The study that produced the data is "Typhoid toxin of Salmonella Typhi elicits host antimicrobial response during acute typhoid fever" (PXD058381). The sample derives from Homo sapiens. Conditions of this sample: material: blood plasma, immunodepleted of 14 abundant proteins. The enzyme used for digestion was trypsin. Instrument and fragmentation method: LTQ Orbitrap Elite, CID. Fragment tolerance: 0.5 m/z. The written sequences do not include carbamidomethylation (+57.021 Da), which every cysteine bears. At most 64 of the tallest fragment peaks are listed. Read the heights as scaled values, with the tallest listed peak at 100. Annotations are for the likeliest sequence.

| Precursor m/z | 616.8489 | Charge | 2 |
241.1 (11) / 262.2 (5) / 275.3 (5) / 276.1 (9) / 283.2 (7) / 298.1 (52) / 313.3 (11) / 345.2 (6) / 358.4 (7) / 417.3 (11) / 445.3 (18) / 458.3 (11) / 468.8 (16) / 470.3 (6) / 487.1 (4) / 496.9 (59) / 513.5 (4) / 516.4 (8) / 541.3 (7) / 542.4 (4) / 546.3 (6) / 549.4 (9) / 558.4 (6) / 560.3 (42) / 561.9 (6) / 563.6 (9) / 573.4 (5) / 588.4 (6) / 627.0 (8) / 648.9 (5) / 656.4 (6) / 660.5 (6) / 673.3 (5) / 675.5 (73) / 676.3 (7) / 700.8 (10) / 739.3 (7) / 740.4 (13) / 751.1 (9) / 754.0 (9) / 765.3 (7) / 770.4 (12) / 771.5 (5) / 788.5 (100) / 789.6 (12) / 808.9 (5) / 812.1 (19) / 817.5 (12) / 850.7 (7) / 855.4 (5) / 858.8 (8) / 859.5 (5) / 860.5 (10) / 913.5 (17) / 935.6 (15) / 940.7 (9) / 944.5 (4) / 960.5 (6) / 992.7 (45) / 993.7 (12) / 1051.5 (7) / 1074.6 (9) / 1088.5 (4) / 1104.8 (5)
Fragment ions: 275.3 is y2 | 560.3 is y5 | 675.5 is y6 | 788.5 is y7 | 935.6 is y8 | 992.7 is y9 | 496.9 is y9(2+) | 241.1 is b2 | 298.1 is b3 | 558.4 is b5 | 673.3 is b6 | 859.5 is b8 | 1074.6 is y10-17 | 770.4 is b7-18 | 417.3 is a4 | 445.3 is y4 or b4 | 676.3 is y6+i | 789.6 is y7+i | 993.7 is y9+i
Likeliest peptide: [Formyl]-LVGFIDDAVKK (prob. 85%)
Share of listed intensity explained: 59%; Backbone bonds with an ion: 7 of 10; Taxon: Homo sapiens; Observed mass: 1231.683 Da